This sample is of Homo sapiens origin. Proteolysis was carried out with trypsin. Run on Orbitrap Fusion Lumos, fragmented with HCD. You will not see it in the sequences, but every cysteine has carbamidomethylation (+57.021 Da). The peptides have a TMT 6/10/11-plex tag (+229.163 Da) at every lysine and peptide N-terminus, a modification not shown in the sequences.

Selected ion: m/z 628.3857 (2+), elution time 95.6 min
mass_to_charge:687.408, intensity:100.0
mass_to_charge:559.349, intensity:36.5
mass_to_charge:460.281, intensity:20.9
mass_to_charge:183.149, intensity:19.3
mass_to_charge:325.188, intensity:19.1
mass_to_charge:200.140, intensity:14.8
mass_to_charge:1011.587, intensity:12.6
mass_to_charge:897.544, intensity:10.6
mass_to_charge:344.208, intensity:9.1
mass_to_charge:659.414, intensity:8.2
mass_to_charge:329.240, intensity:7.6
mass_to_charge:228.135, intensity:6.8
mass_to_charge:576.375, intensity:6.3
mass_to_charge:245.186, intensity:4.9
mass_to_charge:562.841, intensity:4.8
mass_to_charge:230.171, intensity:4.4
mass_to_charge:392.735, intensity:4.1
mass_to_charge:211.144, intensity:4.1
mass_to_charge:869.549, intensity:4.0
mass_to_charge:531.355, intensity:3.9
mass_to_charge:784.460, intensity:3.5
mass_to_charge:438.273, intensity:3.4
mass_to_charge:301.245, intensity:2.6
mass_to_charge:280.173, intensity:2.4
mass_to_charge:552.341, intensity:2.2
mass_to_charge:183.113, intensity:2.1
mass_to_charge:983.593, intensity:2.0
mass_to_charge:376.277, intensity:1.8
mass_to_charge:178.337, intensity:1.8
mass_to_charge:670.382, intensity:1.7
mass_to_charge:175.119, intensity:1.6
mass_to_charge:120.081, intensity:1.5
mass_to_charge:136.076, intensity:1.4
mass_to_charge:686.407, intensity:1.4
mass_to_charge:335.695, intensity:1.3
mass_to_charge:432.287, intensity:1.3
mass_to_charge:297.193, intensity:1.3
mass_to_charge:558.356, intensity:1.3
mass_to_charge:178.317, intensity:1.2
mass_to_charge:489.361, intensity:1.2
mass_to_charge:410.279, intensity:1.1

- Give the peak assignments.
  y2 +LI at 245.186; b1 +V at 329.240; b2 +M at 460.281; b3 +V at 559.349; b4 +Q at 687.408; b5 +P at 784.460; b6 +I at 897.544; b7 +N at 1011.587; y5-17 at 552.341; b4-17 at 670.382; a1 at 301.245; a2 at 432.287; a3 at 531.355; a4 at 659.414; a6 at 869.549; a7 at 983.593; int(PI-28) at 183.149; int(VQ-28) at 200.140; int(PI) at 211.144; int(VQ) at 228.135; int(VQP) at 325.188; int(VQPI) at 438.273; cleaved tag at 230.171

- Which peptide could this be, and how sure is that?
  VMVQPINLI
Chance of being right: 99%
Other possibilities: none close

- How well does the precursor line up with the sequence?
  Computed m/z 628.3859, giving -0.3 ppm error.

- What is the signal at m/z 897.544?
  m/z 897.544 is due to b6, that is, the first 6 residues (VMVQPI), charge 1+.